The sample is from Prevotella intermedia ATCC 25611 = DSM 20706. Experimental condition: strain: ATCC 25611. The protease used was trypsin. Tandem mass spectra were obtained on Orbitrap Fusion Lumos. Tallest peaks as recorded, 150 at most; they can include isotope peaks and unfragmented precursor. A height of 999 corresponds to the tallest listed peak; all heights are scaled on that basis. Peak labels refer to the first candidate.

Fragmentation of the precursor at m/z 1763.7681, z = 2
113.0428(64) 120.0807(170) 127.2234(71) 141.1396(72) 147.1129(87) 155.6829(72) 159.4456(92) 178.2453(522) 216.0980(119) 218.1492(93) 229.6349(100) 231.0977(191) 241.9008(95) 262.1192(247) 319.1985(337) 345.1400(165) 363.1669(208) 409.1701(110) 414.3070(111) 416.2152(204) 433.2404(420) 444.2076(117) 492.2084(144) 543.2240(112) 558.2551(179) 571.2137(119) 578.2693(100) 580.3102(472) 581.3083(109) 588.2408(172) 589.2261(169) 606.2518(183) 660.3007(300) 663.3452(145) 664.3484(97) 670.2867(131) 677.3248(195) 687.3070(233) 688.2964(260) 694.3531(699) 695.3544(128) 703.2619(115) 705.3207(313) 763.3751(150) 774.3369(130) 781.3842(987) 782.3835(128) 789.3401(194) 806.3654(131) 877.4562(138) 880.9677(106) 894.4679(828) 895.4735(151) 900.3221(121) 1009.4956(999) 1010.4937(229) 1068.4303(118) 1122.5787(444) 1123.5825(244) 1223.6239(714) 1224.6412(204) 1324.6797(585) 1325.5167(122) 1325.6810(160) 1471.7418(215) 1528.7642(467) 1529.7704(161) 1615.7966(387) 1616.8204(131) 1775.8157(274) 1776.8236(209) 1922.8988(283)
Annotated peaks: 147.1129 (y1), 218.1492 (y2), 319.1985 (y3), 433.2404 (y4), 580.3102 (y5), 694.3531 (y6), 781.3842 (y7), 894.4679 (y8), 1009.4956 (y9), 1122.5787 (y10), 1223.6239 (y11), 1324.6797 (y12), 1471.7418 (y13), 1528.7642 (y14), 1615.7966 (y15), 1775.8157 (y16), 1922.8988 (y17), 262.1192 (b2), 363.1669 (b3), 492.2084 (b4), 606.2518 (b5), 705.3207 (b6), 806.3654 (b7), 1068.4303 (b9), 416.2152 (y4-17), 677.3248 (y6-17), 763.3751 (y7-18), 588.2408 (b5-18), 589.2261 (b5-17), 687.3070 (b6-18), 688.2964 (b6-17), 789.3401 (b7-17), 1325.5167 (b12-18), 216.0980 (internal NT), 231.0977 (internal TE), 345.1400 (internal NTE), 444.2076 (internal TENV), 120.0807 (imm. F), 581.3083 (y5 isotope), 695.3544 (y6 isotope), 782.3835 (y7 isotope), 895.4735 (y8 isotope), 1010.4937 (y9 isotope), 1123.5825 (y10 isotope), 1325.6810 (y12 isotope), 1529.7704 (y14 isotope), 1776.8236 (y16 isotope)
Possible sequences:
1. FNTENVTDM[Oxidation]GSMFNFC[Carbamidomethyl]SGFTTLDLSNFNTAK: 0.90
2. FNTENVTDMGSM[Oxidation]FNFC[Carbamidomethyl]SGFTTLDLSNFNTAK: 0.10
Same sequence; the site is what is uncertain.
Mods: oxidation on M9 and carbamidomethylation on C16; Calculated monoisotopic mass: 3525.5163 Da; Cleavages seen: 24 of 30; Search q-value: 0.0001; Observed mass: 3525.522 Da